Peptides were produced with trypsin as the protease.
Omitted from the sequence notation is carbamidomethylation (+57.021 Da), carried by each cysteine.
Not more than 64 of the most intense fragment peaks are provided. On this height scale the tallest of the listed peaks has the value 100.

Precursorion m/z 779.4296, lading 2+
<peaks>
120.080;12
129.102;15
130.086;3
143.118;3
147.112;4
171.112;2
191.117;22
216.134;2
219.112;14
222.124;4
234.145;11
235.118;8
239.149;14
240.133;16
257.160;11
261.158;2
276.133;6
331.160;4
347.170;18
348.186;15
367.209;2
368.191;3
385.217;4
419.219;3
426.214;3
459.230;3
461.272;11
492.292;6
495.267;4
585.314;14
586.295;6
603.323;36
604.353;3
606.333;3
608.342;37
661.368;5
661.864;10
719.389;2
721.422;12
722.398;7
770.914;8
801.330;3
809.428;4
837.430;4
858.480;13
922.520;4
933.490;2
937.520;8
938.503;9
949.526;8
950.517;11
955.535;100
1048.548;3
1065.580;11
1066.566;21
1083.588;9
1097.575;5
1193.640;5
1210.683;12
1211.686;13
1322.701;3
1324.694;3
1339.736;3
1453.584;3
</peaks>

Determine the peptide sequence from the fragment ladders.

The precursor is at m/z 779.4296, its charge is 2+, and its neutral mass is 1556.845 Da.

y ladder, read from the C-terminal end, beginning with water plus a proton (19.018):
y1 147.112: +128.094 = K
y2 234.145: +87.033 = S
y3 348.186: +114.041 = N
y4 461.272: +113.086 = L/I
y5 608.342: +147.070 = F
y6 721.422: +113.080 = L/I
y7 858.480: +137.058 = H
y8 955.535: +97.055 = P
y9 1083.588: +128.053 = Q
y10 1211.686: +128.098 = K
y11 1339.736: +128.050 = Q
Last y ion to MH+: 218.12 = maybe A + F; order not shown

b series, N-terminal end first, starting from the mass of a proton (1.007):
b2 219.112: +218.105 = maybe A + F; order not shown
b3 347.170: +128.058 = Q
b5 603.323: +256.153 = maybe K + Q; order not shown
b7 837.430: +234.107 = maybe A + Y, or F + S, or H + P; order not shown
b8 950.517: +113.087 = L/I
b9 1097.575: +147.058 = F
b11 1324.694: +227.119 = maybe A + R, or L/I + N, or Q + V; order not shown
Between the last b ion and the whole peptide (MH+ - H2O): 215.15 = an unresolved gap

Sequence with mass gaps: (218.105 Da)QKQPHLFLNSK. Leu and Ile weigh the same, so both are written L.

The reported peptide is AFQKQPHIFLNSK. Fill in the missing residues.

218.105 = AF (calculated 218.106)
The peptide's calculated mass is 1556.846 Da.

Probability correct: 0.99
Marked peaks: y(8) = 955.535, y(5) = 608.342, b(5) = 603.323, a(2) = 191.117, y(9)-NH3 = 1066.566, b(3) = 347.170, y(1)-H2O = 129.102, y(3) = 348.186, b(5)-H2O = 585.314, b(2) = 219.112, y(10) = 1211.686, y(7) = 858.480, y(6) = 721.422, b(10) = 1210.683, imm F = 120.080, int. QK = 257.160, y(4) = 461.272, y(2) = 234.145, b(8) = 950.517, y(9)-H2O = 1065.580, y(11)-NH3 2+ = 661.864, y(9) = 1083.588, y(8)-NH3 = 938.503, y(8)-H2O = 937.520, precursor-NH3 2+ = 770.914, int. PH = 235.118, int. PHIFLN = 722.398, b(5)-NH3 = 586.295, int. FQ = 276.133, b(9) = 1097.575, b(10)-NH3 = 1193.640, y(11)-H2O 2+ = 661.368, a(8) = 922.520, y(1) = 147.112, int. PHIF = 495.267, y(3)-NH3 = 331.160, int. QKQ = 385.217, b(7) = 837.430, y(1)-NH3 = 130.086, b(11) = 1324.694, y(11)-NH3 = 1322.701, y(11) = 1339.736, b(7) 2+ = 419.219, int. IF = 261.158, y(2)-H2O = 216.134, b(8)-NH3 = 933.490